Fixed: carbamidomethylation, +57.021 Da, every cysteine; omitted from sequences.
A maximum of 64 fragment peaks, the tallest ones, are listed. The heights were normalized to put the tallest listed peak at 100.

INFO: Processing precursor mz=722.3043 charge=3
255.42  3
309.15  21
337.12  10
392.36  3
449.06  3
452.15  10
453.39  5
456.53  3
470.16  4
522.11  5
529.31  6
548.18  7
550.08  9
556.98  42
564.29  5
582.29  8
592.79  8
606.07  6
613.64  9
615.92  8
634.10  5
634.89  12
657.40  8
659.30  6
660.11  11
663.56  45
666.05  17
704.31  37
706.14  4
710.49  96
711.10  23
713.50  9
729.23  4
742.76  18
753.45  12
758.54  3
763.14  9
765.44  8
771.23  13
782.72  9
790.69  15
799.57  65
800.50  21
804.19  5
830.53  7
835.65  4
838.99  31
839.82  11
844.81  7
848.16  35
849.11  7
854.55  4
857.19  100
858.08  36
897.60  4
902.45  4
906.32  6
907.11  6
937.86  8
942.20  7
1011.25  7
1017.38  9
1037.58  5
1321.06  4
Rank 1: EGS(ph)VDGGTGGGVGSGGASAQNHAR (0.98)
PTMs: phosphorylation on S3
Formula: C80H130N31O38P
Explained intensity: 35%
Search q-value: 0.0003
Measured neutral mass: 2163.891 Da
Peak identities:
255.42  3 "?"
309.15  21 "?"
337.12  10 "?"
392.36  3 "?"
449.06  3 "?"
452.15  10 "?"
453.39  5 "?"
456.53  3 "?"
470.16  4 "b5-H3PO4"
522.11  5 "?"
529.31  6 "?"
548.18  7 "?"
550.08  9 "b5-H2O or b14-H3PO4 2+"
556.98  42 "y12 2+"
564.29  5 "?"
582.29  8 "?"
592.79  8 "?"
606.07  6 "?"
613.64  9 "?"
615.92  8 "?"
634.10  5 "?"
634.89  12 "y14 2+"
657.40  8 "?"
659.30  6 "?"
660.11  11 "?"
663.56  45 "y15 2+"
666.05  17 "?"
704.31  37 "?"
706.14  4 "?"
710.49  96 "?"
711.10  23 "?"
713.50  9 "?"
729.23  4 "?"
742.76  18 "y17 2+"
753.45  12 "?"
758.54  3 "?"
763.14  9 "?"
765.44  8 "?"
771.23  13 "y18 2+ or b19 2+"
782.72  9 "?"
790.69  15 "?"
799.57  65 "y19 2+"
800.50  21 "?"
804.19  5 "?"
830.53  7 "?"
835.65  4 "?"
838.99  31 "?"
839.82  11 "?"
844.81  7 "?"
848.16  35 "?"
849.11  7 "?"
854.55  4 "y8"
857.19  100 "y20 2+"
858.08  36 "?"
897.60  4 "?"
902.45  4 "?"
906.32  6 "y21 2+"
907.11  6 "?"
937.86  8 "?"
942.20  7 "?"
1011.25  7 "?"
1017.38  9 "?"
1037.58  5 "y11-H2O"
1321.06  4 "?"

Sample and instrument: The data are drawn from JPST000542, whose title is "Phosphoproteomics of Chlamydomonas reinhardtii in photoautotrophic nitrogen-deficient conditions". Sample details: organism: Chlamydomonas reinhardtii; material: cells; genotype: tar1-1 mutant; medium: photoautotrophic, nitrogen-deficient, air with 5% CO2. The proteins underwent trypsin digestion. Acquired on LTQ Orbitrap. Fragments were measured at unit resolution, so match them within 0.5 m/z.